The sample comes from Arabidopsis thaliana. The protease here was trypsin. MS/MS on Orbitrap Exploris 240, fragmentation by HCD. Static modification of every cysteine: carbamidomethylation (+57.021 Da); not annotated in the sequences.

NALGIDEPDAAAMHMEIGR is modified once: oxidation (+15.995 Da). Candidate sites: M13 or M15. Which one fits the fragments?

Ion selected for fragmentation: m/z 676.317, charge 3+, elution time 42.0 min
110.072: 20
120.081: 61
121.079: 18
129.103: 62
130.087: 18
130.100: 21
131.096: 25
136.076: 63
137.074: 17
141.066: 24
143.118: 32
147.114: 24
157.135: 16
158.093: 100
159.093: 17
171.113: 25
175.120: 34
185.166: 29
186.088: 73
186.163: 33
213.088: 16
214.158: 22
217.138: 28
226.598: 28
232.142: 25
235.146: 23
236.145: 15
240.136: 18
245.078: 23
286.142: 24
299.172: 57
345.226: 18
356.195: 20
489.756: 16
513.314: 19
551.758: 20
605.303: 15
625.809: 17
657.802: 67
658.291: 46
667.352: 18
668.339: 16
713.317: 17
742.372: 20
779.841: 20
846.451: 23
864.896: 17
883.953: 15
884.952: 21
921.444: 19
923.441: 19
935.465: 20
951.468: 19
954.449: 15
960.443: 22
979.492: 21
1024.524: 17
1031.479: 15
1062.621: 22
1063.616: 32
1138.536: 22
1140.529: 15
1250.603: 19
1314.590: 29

The peptide is NALGIDEPDAAAM(+15.99)HMEIGR, with the modification on M13. M13, not M15, is consistent with y5+ at 605.303 and y6+ at 742.372.

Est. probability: 99%
Peak labels: y1+ 175.120; y2+ 232.142; y3+ 345.226; y5+ 605.303; y6+ 742.372; y8+ 960.443; y9+ 1031.479; y10++ 551.758; y12+ 1314.590; y12++ 657.802; y14++ 779.841; y16++ 864.896; y17++ 921.444; b2+ 186.088; b3+ 299.172; b4+ 356.195; b12+ 1138.536; y12-CH4SO+ 1250.603; y13-H2O++ 713.317; a2+ 158.093; int(GID) 286.142; immonium H 110.072